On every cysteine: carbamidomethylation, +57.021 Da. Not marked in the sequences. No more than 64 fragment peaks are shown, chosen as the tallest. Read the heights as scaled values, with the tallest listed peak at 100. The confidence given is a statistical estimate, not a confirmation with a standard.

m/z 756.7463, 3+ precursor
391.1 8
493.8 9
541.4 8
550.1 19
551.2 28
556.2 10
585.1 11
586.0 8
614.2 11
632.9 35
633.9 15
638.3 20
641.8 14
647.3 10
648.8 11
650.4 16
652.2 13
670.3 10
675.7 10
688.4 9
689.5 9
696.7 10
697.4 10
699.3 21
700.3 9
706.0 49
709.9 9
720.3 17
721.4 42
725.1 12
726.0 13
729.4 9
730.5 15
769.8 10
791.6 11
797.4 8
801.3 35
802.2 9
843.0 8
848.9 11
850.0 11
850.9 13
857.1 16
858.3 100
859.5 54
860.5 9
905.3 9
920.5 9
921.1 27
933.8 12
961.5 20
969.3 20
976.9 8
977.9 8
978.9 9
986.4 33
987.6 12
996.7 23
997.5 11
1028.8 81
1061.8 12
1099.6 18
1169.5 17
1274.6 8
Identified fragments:
y5 551.2
y6 +S 638.3
y7 +Y 801.3
y8 +G 858.3
y9 +Q 986.4
y9²⁺ 493.8
y10 +L 1099.6
y10²⁺ 550.1
y12²⁺ +TV 650.4
y16²⁺ 857.1
y19²⁺ +TLE 1028.8
b5 556.2
b7 +LK 797.4
b11 1169.5
b13²⁺ +LQ 706.0
b18²⁺ 961.5
b20²⁺ +AE 1061.8
b12-H2O²⁺ 632.9
y7 iso1 802.2
y9 iso1 987.6
Sequences that fit:
* LVTLELKDGTVLQGYSFGAEK: 0.99
Mods: none
Elemental formula: C103H166N24O33
Calculated mass: 2267.2049 Da
Mass error: +5.4 ppm
Share of listed intensity explained: 48%
Bond coverage: 12 of 20
Protein's organism: Saccharomyces cerevisiae
Order not fixed by the main ion series: L1-V2, T3-E5, L6-K7, D8-G9, T10-V11, F17-G18, A19-E20

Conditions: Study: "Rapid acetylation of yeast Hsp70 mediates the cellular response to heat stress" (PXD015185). Origin (species): Saccharomyces cerevisiae. Proteolysis was carried out with trypsin. Fragment masses are of low resolution, good to about 0.5 m/z.